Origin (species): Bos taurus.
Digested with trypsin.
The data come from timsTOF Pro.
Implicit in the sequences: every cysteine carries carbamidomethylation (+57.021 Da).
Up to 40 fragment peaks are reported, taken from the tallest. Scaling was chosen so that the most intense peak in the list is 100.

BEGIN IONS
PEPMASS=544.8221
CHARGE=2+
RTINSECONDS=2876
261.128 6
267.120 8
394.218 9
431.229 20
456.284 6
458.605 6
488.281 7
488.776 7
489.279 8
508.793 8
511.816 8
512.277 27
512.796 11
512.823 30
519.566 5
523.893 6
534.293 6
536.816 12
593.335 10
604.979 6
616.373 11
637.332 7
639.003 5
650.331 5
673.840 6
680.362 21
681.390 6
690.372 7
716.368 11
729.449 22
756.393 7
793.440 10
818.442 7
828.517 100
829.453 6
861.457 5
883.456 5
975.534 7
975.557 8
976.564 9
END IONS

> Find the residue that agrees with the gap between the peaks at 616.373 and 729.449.
Delta = 113.076; match: leucine or isoleucine (L/I) (residue mass 113.084).

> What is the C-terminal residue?
K, lysine.

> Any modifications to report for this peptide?
Affirmative: oxidation on M2.

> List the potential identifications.
  IM(ox)VIENIIK (99%)

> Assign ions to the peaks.
b2 at 261.128 | y8-64(2+) at 456.284 | y8(2+) at 488.281 | prec-64(2+) at 512.823 | y5 at 616.373 | b6 at 716.368 | y6 at 729.449 | y7 at 828.517 | b7 at 829.453 | y8 at 975.557 | y8 13C at 976.564

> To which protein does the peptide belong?
Complement C3 (C3, Q2UVX4), residues 1560 to 1568.

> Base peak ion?
At m/z 828.517 the ion is y7, which denotes the last 7 residues (VIENIIK), charge 1+.

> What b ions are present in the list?
b2, b6 and b7.

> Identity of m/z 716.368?
Assignment for m/z 716.368: b6, i.e. the first 6 residues (IMVIEN), charge 1+.